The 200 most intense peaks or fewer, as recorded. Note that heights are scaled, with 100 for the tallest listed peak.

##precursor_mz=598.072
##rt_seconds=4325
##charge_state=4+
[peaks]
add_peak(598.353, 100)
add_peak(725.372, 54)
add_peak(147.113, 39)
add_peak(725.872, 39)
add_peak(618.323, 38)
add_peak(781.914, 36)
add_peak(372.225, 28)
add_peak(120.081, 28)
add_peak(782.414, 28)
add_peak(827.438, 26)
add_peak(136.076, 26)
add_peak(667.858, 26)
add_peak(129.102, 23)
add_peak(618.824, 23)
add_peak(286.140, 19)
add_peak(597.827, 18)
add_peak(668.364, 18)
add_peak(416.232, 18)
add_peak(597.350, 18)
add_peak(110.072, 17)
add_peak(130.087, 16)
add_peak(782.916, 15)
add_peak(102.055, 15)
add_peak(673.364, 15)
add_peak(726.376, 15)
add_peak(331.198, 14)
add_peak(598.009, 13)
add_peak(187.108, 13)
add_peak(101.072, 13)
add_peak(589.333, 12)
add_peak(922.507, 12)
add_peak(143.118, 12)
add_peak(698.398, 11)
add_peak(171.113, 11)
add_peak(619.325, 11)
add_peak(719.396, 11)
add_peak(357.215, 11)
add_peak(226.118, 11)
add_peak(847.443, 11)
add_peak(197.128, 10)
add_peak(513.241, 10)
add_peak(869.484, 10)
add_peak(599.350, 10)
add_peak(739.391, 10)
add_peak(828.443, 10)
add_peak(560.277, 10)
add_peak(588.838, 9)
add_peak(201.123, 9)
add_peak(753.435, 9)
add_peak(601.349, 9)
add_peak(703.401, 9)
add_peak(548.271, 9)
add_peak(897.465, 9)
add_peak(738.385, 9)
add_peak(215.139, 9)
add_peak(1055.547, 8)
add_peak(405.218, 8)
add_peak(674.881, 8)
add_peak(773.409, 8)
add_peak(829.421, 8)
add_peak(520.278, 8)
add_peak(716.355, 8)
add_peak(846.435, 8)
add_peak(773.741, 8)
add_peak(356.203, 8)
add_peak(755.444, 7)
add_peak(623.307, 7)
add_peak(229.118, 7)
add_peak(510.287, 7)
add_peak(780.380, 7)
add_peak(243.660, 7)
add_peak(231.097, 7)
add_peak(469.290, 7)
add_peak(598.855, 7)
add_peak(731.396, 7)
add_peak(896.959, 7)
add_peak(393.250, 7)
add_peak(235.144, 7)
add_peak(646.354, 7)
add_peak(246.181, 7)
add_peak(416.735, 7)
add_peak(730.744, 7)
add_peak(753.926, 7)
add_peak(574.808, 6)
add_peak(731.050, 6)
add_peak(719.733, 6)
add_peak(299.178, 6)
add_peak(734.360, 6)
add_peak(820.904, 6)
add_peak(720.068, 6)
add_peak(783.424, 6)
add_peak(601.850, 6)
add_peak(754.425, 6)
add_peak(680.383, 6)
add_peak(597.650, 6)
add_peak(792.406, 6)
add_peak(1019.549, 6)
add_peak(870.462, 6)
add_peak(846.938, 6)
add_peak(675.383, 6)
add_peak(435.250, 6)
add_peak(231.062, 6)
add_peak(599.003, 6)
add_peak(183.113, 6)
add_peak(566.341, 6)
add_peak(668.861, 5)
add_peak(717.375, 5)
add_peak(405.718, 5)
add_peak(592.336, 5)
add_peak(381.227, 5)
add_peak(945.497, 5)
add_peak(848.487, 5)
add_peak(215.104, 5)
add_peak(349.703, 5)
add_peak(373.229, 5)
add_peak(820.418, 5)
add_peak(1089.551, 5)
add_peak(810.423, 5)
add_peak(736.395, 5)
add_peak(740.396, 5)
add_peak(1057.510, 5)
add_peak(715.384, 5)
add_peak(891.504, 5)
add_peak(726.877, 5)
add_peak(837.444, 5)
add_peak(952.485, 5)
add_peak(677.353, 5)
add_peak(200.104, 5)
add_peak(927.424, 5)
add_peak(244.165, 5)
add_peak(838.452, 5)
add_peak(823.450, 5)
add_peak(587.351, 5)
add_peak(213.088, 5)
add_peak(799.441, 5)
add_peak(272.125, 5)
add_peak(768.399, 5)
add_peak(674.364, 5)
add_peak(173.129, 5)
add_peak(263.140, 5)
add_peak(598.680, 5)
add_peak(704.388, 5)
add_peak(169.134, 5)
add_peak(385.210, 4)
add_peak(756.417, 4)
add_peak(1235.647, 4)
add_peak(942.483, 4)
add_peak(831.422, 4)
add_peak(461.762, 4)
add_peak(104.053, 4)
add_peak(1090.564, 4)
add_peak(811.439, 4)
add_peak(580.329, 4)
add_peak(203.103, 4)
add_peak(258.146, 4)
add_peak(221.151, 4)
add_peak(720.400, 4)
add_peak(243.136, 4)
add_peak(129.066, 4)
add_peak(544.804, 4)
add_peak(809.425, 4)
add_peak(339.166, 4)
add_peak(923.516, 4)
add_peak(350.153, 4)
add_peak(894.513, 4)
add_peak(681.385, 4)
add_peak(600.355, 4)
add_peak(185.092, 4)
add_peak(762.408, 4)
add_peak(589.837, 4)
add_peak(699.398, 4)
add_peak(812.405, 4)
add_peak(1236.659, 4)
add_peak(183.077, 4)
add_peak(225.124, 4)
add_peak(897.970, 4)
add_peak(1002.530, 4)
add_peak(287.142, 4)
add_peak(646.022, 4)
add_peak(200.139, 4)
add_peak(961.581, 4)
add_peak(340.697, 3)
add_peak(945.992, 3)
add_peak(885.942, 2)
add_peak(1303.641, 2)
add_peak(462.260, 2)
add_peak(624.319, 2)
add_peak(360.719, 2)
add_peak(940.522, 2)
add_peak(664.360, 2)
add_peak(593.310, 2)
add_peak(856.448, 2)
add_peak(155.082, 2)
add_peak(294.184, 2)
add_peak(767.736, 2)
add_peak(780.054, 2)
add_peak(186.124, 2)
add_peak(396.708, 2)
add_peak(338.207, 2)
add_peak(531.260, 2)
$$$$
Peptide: AQRLQTELDVSEQVQRDFVK
Confidence: strong
Mods: none
Molecular formula: C102H169N31O35
Theoretical neutral mass: 2388.2397 Da
Intensity explained: 45%
Bond coverage: 16 of 19
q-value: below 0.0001
Protein: Rab GTPase-binding effector protein 1 (Rabep1, O35551)
Protein positions: 804-823
Taxon: Mus musculus
Marked peaks: 147.113 is y1, 246.181 is y2, 393.250 is y3, 197.128 is y3^2, 891.504 is y7, 510.287 is y8^2, 574.808 is y9^2, 1235.647 is y10, 618.323 is y10^2, 667.858 is y11^2, 725.372 is y12^2, 781.914 is y13^2, 846.435 is y14^2, 896.959 is y15^2, 773.409 is y19^3, 200.104 is b2, 356.203 is b3, 469.290 is b4, 299.178 is b5^2, 698.398 is b6, 349.703 is b6^2, 827.438 is b7, 940.522 is b8, 1055.547 is b9, 129.102 is y1-H2O, 130.087 is y1-NH3, 1002.530 is y8-NH3, 183.077 is b2-NH3, 680.383 is b6-H2O, 340.697 is b6-H2O^2, 809.425 is b7-H2O, 405.218 is b7-H2O^2, 922.507 is b8-H2O, 461.762 is b8-H2O^2, 799.441 is a7, 187.108 is int(VS), 201.123 is int(LD-CO), 203.103 is int(TE-CO), 213.088 is int(TE-H2O), 215.104 is int(DV), 215.139 is int(EL-CO), 225.124 is int(EL-H2O), 229.118 is int(LD), 231.097 is int(TE), 243.136 is int(EL), 101.072 is imm(Q), 102.055 is imm(E), 120.081 is imm(F), 405.718 is b7-H2O^2 M+1, 462.260 is b8-H2O^2 M+1, 618.824 is y10^2 M+1, 619.325 is y10^2 M+2, 668.364 is y11^2 M+1, 668.861 is y11^2 M+2, 681.385 is b6-H2O M+1, 699.398 is b6 M+1, 725.872 is y12^2 M+1, 726.376 is y12^2 M+2, 726.877 is y12^2 M+3, 773.741 is y19^3 M+1, 782.414 is y13^2 M+1, 782.916 is y13^2 M+2, 783.424 is y13^2 M+3, 828.443 is b7 M+1, 846.938 is y14^2 M+1, 847.443 is y14^2 M+2, 897.465 is y15^2 M+1, 897.970 is y15^2 M+2, 923.516 is b8-H2O M+1, 1236.659 is y10 M+1

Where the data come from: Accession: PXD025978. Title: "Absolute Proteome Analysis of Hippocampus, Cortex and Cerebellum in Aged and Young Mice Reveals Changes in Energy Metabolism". This one is from Mus musculus. Recorded for this sample: strain: C57BL/10J; extract: SDS lysate, MED FASP LysC and trypsin digest. The digestion used trypsin. Acquisition: HCD on Q Exactive HF.